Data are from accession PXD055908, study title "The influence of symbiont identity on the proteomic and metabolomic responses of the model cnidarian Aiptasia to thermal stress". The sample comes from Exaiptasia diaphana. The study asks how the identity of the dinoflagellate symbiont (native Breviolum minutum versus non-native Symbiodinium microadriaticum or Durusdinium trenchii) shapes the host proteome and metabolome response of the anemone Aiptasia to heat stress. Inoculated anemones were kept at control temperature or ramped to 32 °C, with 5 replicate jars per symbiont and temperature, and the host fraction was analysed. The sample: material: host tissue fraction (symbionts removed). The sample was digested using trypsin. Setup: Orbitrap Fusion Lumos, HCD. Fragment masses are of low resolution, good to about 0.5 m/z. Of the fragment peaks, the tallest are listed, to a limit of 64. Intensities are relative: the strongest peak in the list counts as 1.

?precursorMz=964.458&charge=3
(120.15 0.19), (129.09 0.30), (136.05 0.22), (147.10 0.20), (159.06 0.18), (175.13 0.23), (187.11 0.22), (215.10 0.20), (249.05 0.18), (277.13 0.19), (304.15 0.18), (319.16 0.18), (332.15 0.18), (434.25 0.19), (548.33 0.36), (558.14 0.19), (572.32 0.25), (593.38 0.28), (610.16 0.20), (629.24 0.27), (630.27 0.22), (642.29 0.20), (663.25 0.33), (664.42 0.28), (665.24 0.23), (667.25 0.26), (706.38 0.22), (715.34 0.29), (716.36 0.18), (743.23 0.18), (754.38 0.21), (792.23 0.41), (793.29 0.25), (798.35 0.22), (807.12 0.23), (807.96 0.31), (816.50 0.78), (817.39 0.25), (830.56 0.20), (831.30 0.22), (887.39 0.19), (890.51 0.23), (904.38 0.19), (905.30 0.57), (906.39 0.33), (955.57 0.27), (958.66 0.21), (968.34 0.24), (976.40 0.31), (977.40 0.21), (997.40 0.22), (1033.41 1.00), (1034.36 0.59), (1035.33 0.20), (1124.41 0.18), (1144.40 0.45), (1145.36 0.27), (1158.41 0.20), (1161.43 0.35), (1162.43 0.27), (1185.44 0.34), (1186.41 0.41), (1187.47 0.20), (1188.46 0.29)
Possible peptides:
#1 ASEELHKDFEAATSDVQGALEDTQTAK	confident
Elemental formula: C121H191N33O49 | Theoretical neutral mass: 2890.3468 Da | Bonds covered: 15 of 26 | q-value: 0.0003 | Measured neutral mass: 2890.352 Da | Order not shown by the fragments: A1-S2, E3-H6, K7-E10, A12-T13, S14-D15, T23-Q24, T25-A26
Peak labels: 1033.41 -> y10 | 816.50 -> b15^2 | 1034.36 -> y10 M+1 | 905.30 -> y8 | 1186.41 -> b10 | 792.23 -> y7 | 548.33 -> y5 | 1161.43 -> y11 | 663.25 -> y6 | 906.39 -> y8 M+1 | 976.40 -> y9 | 715.34 -> b13^2 | 1162.43 -> y11 M+1 | 629.24 -> b11^2 | 667.25 -> b6 | 793.29 -> y7 M+1 | 706.38 -> b13-18^2 | 977.40 -> y9 M+1 | 1158.41 -> a10 | 1187.47 -> b10 M+1 | 147.10 -> y1 | 887.39 -> y8-18 | 332.15 -> y6^2 | 159.06 -> b2 | 319.16 -> y3